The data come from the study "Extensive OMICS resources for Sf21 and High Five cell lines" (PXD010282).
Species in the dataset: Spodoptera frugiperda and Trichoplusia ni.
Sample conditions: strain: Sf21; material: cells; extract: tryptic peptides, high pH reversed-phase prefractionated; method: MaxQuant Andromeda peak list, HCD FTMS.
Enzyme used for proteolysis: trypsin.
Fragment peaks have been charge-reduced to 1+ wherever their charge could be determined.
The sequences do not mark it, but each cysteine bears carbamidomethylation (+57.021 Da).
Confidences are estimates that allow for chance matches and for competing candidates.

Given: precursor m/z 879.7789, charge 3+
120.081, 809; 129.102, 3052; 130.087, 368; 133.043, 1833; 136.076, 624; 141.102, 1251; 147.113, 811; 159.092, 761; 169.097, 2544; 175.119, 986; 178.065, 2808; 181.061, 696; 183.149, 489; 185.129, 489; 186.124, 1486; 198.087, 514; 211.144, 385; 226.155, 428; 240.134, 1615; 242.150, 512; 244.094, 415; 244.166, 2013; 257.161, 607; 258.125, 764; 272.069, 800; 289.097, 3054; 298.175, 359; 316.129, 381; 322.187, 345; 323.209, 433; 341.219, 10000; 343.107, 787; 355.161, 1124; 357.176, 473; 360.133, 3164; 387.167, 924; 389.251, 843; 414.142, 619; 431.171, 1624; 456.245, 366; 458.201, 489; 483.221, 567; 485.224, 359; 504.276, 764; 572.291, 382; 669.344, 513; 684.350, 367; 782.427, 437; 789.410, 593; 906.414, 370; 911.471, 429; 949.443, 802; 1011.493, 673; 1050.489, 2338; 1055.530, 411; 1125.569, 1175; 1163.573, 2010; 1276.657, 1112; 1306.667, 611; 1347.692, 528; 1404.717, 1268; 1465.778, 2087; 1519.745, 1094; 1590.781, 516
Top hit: CQAAVAWEAGKPLSIEEIEVDPPK, fairly high, 90%
Modifications: only the fixed ones; Intensity explained: 56%; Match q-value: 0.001; Precursor neutral mass: 2636.315 Da
Marked peaks:
y3 341.219
b3 360.133
b2 289.097
y1-H2O 129.102
y13 1465.778
y2 244.166
a1 133.043
b4 431.171
int GK 186.124
int AWE 387.167
y1 147.113
b2-NH3 272.069
b3-NH3 343.107
int AW 258.125
imm W 159.092
b4-NH3 414.142
int AGK 257.161
int PLSIEE 669.344
int AAV 242.150
int PL-CO 183.149
int AWEA 458.201
y3-H2O 323.209
y2-H2O 226.155
y9 1055.530
int PL 211.144
int WE 316.129
y1-NH3 130.087
y6 684.350
y4 456.245
int PLS 298.175